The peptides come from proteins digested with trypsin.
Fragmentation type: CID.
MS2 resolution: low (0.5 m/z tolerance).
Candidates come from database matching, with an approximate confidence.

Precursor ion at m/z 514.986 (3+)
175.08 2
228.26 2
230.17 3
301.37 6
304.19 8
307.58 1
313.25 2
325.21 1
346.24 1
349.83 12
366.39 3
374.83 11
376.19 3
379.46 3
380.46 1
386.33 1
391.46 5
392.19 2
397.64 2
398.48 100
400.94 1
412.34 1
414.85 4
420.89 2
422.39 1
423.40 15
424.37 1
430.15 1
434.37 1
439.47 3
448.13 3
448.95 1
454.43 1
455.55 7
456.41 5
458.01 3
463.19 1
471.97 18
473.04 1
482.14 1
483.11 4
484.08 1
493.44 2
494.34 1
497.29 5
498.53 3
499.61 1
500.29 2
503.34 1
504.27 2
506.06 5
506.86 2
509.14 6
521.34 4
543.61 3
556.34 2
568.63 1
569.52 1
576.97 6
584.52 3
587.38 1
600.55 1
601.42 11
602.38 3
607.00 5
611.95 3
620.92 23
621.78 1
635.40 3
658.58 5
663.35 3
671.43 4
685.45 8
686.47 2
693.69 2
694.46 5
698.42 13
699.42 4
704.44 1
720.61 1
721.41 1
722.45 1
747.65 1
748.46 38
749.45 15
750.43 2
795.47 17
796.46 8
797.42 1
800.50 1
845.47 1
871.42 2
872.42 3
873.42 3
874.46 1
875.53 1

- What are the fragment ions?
  398.48  b3++
748.46  y4
471.97  b4++
795.47  b3
749.45  y4 13C
374.83  y4++
601.42  y3
796.46  b3 13C
658.58  b2
602.38  y3 13C
376.19  y1
504.27  y2

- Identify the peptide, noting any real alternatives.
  {"[+229.1629]-AK[+229.1629]HM[+15.9949]PQK[+229.1629]": "good"}

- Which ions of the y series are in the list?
  y1, y2, y3 and y4.

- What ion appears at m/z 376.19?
  The signal at m/z 376.19 corresponds to y1, namely the last residue (K), charge 1+.

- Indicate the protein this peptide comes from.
  Leucine-rich repeat transmembrane protein CCDC168 (CCDC168, Q8NDH2), residues 3912 to 3918.